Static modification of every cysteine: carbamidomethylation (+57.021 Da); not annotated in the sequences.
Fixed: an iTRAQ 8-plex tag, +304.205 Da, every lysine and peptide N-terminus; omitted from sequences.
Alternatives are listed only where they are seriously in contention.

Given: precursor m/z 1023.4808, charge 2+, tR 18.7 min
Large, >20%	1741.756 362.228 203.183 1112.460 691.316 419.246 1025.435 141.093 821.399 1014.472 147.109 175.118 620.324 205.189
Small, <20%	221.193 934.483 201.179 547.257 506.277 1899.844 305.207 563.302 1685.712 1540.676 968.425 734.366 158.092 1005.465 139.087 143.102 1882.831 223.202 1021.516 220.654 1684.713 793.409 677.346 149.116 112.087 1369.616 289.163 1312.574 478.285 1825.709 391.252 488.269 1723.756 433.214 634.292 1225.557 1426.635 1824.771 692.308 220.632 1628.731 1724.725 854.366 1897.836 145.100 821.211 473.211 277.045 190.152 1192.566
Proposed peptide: GGSGGGGSISGGGYGSGGGSGGR 0.99
PTMs: only the fixed ones
Elemental formula: C73[13C]7H128N29[15N]O33
Theoretical neutral mass: 2044.9465 Da
Intensity explained: 50%
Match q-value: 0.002
Neutral mass: 2044.947 Da
Order not fixed by the main ion series: G2-S3, G19-S20
Fragment assignments: 362.228: b1, 1112.460: y14, 691.316: y9, 1025.435: y13, 821.399: b8, 1014.472: p-H2O²⁺, 175.118: y1, 620.324: b5, 934.483: b9, 547.257: y7, 563.302: b4, 1685.712: y22 13C, 1540.676: y20, 968.425: y12, 734.366: b7, 158.092: y1-NH3, 1021.516: b10, 1684.713: y22, 793.409: a8, 677.346: b6, 112.087: imm. R-NH3, 1369.616: y17, 289.163: y3, 1312.574: y16, 478.285: a3, 488.269: b3-H2O, 433.214: y5, 634.292: y8, 1225.557: y15, 1426.635: y18, 854.366: y10, 473.211: y6-NH3, 1192.566: b13

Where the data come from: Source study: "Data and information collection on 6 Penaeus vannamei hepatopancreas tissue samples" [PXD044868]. Sample organism: Penaeus vannamei. Sample details: material: hepatopancreas; treatment: white spot syndrome virus infection; time: 12 h post infection. Digestion of the proteins employed trypsin. The mass spectrometer was Q Exactive HF.